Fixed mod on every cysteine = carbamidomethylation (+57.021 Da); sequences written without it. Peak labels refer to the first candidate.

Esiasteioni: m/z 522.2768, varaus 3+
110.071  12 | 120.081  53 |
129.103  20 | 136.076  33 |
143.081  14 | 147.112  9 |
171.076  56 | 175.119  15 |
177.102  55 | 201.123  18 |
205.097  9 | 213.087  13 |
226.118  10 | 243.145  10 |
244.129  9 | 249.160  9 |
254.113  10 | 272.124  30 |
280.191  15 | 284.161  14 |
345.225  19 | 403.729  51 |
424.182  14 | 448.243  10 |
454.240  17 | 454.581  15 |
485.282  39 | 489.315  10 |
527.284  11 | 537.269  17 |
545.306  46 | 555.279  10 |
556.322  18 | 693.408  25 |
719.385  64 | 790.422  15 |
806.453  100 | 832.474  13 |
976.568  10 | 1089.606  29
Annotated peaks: immonium Y 136.076; y1 175.119; y5 2+ 243.145; a2 249.160; y5 485.282; y6 556.322; y7 719.385; y8 832.474
Candidate peptides: {"IYGADNVIYAPAAAR": 0.90}
PTMs: none
Calculated monoisotopic mass: 1563.8045 Da
Precursor mass error: +2.6 ppm
Intensity explained: 21%
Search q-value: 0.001
Source protein: Formate--tetrahydrofolate ligase (fhs, B0MJ48)
Protein's organism: Anaerostipes caccae
Stretches of unproven order: I1-V7, P11-A14

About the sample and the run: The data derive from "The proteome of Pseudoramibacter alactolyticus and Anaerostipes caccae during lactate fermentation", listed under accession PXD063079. The study's record names Anaerostipes caccae and Pseudoramibacter alactolyticus. Experimental condition: material: cells; time: mid-exponential phase. Enzymatic digestion was performed using trypsin. Acquisition: HCD on Q Exactive.